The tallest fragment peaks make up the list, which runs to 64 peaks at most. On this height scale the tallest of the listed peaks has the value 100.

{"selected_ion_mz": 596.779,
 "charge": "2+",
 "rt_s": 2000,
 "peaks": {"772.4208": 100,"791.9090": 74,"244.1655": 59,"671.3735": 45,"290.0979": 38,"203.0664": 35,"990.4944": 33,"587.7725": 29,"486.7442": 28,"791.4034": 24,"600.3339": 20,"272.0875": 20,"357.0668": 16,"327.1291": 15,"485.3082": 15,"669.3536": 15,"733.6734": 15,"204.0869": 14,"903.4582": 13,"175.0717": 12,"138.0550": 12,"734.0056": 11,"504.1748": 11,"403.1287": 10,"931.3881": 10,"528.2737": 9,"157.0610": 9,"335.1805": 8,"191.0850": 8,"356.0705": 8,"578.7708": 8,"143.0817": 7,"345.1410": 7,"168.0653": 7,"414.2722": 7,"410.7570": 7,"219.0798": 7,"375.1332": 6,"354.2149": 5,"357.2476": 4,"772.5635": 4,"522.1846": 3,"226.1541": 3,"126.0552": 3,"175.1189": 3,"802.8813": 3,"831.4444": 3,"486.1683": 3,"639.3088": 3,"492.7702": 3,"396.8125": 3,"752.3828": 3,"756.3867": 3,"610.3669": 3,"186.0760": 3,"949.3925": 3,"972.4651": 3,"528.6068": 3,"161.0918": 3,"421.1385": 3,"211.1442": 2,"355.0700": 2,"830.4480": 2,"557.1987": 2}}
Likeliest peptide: SDSMTADAGLPK (prob. 0.99)
PTMs: none | Formula: C48H81N13O20S | Matched intensity: 61% | Backbone bonds with an ion: 9 of 11 | Species: Homo sapiens | Precursor neutral mass: 1191.543 Da | Order not shown by the fragments: S1-D2, P11-K12
Explained peaks: 175.0717 -> a(2) | 191.0850 -> internal-SM-CO | 203.0664 -> b(2) | 211.1442 -> internal-LP | 219.0798 -> internal-SM | 226.1541 -> y(2)-H2O | 244.1655 -> y(2) | 272.0875 -> b(3)-H2O | 290.0979 -> b(3) | 357.2476 -> y(3) | 403.1287 -> b(4)-H2O | 414.2722 -> y(4) | 421.1385 -> b(4) | 485.3082 -> y(5) | 486.7442 -> y(10)-H2O++ | 504.1748 -> b(5)-H2O | 522.1846 -> b(5) | 587.7725 -> precursor-H2O++ | 600.3339 -> y(6) | 671.3735 -> y(7) | 772.4208 -> y(8) | 903.4582 -> y(9) | 931.3881 -> b(10)-H2O | 949.3925 -> b(10) | 990.4944 -> y(10)

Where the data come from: The sample was obtained from Homo sapiens. MS/MS fragmentation: HCD.